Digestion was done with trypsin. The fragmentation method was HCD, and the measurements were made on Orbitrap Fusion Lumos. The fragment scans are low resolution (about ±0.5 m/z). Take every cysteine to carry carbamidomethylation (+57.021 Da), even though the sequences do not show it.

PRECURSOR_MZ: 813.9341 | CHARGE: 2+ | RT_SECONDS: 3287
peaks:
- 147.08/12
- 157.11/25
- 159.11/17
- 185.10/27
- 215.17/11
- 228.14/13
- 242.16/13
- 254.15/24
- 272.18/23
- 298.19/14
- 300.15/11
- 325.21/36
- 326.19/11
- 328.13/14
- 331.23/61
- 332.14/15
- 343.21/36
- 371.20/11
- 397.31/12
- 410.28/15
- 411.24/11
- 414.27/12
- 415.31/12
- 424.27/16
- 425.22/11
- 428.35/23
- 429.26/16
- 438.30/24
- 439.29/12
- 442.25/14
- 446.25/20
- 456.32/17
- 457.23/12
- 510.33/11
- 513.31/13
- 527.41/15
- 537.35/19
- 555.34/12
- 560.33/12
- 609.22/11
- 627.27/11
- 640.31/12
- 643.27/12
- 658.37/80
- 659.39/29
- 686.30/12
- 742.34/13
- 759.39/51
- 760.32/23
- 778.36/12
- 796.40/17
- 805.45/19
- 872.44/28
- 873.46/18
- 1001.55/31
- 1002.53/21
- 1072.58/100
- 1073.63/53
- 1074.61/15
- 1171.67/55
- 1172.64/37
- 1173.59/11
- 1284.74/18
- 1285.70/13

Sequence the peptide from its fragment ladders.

The precursor's neutral mass is 1625.854 Da, given m/z 813.9341 and charge 2+.

y ladder (C-terminus first), start = water + proton (19.018):
y1 147.08: +128.06 = K/Q
y3 331.23: +184.15 = possibly A + L/I, or P + S (order not shown)
y4 446.25: +115.02 = D
y6 658.37: +212.12 = possibly D + P, or L/I + V (order not shown)
y7 759.39: +101.02 = T
y8 872.44: +113.05 = L/I
y9 1001.55: +129.11 = E
y10 1072.58: +71.03 = A
y11 1171.67: +99.09 = V
y12 1284.74: +113.07 = L/I
Remainder from the last y ion to MH+: 342.12 = possibly R + W (order not shown)

Series: b; read from: N-terminus; start: a proton (1.007):
b2 185.10: +184.09 = possibly A + L/I, or P + S (order not shown)
b3 242.16: +57.06 = G
b4 343.21: +101.05 = T
b5 456.32: +113.11 = L/I
b6 555.34: +99.02 = V

What the steps support is [gap 184.09]GTLVAELT[gap 212.12]D[gap 184.15](K/Q); they leave the rest open. Read L as L or I.

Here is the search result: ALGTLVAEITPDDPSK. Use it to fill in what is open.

AL accounts for the 184.09 gap (calc. 184.121).
PD accounts for the 212.12 gap (calc. 212.080).
PS accounts for the 184.15 gap (calc. 184.085).
Peptide mass: 1625.851 Da (calculated).

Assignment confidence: 0.99
Peaks accounted for:
- 147.08: y1
- 331.23: y3
- 446.25: y4
- 658.37: y6
- 759.39: y7
- 872.44: y8
- 1001.55: y9
- 1072.58: y10
- 1171.67: y11
- 1284.74: y12
- 185.10: b2
- 242.16: b3
- 343.21: b4
- 456.32: b5
- 555.34: b6
- 640.31: y6-18
- 742.34: y7-17
- 325.21: b4-18
- 438.30: b5-18
- 537.35: b6-18
- 157.11: a2
- 428.35: a5
- 527.41: a6
- 659.39: y6 13C
- 760.32: y7 13C
- 873.46: y8 13C
- 1002.53: y9 13C
- 1073.63: y10 13C
- 1172.64: y11 13C
- 1285.70: y12 13C